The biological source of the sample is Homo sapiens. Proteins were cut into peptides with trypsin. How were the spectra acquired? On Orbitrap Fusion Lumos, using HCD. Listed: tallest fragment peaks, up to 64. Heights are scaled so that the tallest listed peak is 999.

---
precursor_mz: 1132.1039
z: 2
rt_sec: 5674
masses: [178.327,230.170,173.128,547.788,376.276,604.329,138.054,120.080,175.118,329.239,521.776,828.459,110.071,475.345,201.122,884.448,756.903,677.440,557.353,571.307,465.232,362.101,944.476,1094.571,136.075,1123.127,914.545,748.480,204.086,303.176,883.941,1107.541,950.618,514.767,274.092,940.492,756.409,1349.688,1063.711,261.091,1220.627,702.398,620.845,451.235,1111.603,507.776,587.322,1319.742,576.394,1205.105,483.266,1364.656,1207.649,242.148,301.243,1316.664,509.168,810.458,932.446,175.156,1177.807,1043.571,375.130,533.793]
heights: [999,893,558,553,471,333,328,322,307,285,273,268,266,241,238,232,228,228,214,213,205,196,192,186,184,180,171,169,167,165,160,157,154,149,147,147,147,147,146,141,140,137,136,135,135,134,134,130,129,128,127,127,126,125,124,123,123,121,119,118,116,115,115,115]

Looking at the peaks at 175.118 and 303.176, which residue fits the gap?
The spacing comes out at 128.058. That corresponds to glutamine (Q), residue mass 128.059.

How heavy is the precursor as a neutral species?
2262.193 Da, the result of (m/z minus 1.00728) times 2.

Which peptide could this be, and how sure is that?
1) [TMT6plex]-VLDEEEYIEGLQTVIQR (almost certain, 99%)

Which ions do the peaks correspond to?
- imm(Y), 136.075
- y1, 175.118
- tag ion, 230.170
- a1, 301.243
- y2, 303.176
- b1, 329.239
- b3, 557.353
- y8, 914.545
- b6, 944.476
- y9, 1043.571
- b7, 1107.541
- b8, 1220.627
- y11, 1319.742
- b9, 1349.688
Apparently also in the isolation window: [TMT6plex]-ELDALGHELPVLAPQWEGYDELQTDGNR [z=3] - b3 587.322, y8 932.446, b8 1094.571, b9 1207.649